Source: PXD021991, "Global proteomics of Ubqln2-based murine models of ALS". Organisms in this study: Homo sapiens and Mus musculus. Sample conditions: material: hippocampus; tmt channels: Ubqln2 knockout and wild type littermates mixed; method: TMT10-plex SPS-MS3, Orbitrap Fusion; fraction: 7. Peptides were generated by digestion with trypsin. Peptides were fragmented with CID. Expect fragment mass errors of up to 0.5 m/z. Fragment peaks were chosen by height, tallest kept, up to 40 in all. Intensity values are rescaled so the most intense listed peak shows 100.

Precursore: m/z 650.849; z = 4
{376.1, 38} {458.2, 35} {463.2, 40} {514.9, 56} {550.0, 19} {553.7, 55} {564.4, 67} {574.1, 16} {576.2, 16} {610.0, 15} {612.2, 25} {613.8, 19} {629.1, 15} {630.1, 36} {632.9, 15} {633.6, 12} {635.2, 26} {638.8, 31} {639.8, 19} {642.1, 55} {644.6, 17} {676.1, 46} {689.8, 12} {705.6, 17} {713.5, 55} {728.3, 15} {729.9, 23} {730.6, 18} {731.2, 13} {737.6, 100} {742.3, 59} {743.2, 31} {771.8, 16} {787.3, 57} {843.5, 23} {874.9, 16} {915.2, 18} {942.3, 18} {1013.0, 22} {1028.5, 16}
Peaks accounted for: y10++ (550.0), y5 (574.1), y11++ (613.8), y13++ (737.6), y14++ (787.3), y15++ (843.5), y9 (942.3), b8 (1028.5)
Possible peptides:
1. [TMT6plex]-LGDSELALVC[Carbamidomethyl]SQRPASLSQSPR: highly likely, 90%
Theoretical neutral mass: 2599.3591 Da
Bonds covered: 7 of 21
Measured neutral mass: 2599.367 Da